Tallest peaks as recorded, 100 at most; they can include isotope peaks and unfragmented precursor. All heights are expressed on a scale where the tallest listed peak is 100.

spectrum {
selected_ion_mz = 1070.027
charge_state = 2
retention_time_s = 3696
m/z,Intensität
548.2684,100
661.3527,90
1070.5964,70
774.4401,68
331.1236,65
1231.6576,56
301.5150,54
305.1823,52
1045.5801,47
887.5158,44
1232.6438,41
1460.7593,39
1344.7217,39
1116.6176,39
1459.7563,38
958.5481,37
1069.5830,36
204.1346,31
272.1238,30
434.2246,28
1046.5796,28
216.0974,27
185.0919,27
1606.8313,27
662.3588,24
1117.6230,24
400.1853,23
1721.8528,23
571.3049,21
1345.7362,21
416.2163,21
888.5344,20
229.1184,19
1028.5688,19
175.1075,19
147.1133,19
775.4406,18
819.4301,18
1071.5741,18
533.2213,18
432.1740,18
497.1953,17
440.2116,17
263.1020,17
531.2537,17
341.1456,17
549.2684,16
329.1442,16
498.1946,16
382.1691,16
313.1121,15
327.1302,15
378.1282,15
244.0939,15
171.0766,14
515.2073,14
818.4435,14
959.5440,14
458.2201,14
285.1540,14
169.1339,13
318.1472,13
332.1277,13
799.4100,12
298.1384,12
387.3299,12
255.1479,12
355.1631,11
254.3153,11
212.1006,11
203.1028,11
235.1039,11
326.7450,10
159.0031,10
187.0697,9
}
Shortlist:
#1 TTSGADFDLDASALLLNETGK: 0.99
Modifications: none
Formula: C91H147N23O36
Bond coverage: 17 of 20
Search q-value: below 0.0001
Neutral mass: 2138.039 Da
Fragment assignments: {"147.1133": "y1", "204.1346": "y2", "305.1823": "y3", "434.2246": "y4", "548.2684": "y5", "661.3527": "y6", "774.4401": "y7", "887.5158": "y8", "958.5481": "y9", "1045.5801": "y10", "1116.6176": "y11", "1231.6576": "y12", "1344.7217": "y13", "1459.7563": "y14", "1606.8313": "y15", "1721.8528": "y16", "203.1028": "b2", "533.2213": "b6", "416.2163": "y4-H2O", "1028.5688": "y10-NH3", "185.0919": "b2-H2O", "272.1238": "b3-H2O", "329.1442": "b4-H2O", "400.1853": "b5-H2O", "515.2073": "b6-H2O", "175.1075": "a2", "187.0697": "int(AD)", "216.0974": "int(SGA)", "229.1184": "int(DL)", "244.0939": "int(NE)", "263.1020": "int(DF)", "331.1236": "int(SGAD)", "378.1282": "int(DFD)", "332.1277": "int(SGAD) iso1", "549.2684": "y5 iso1", "662.3588": "y6 iso1", "775.4406": "y7 iso1", "959.5440": "y9 iso1", "1046.5796": "y10 iso1", "1117.6230": "y11 iso1", "1345.7362": "y13 iso1", "1460.7593": "y14 iso1"}

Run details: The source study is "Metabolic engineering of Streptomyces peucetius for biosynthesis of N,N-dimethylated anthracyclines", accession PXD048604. Species of origin: Streptomyces peucetius subsp. caesius. For digestion, trypsin was used. Precursors were fragmented using HCD; instrument: Q Exactive HF.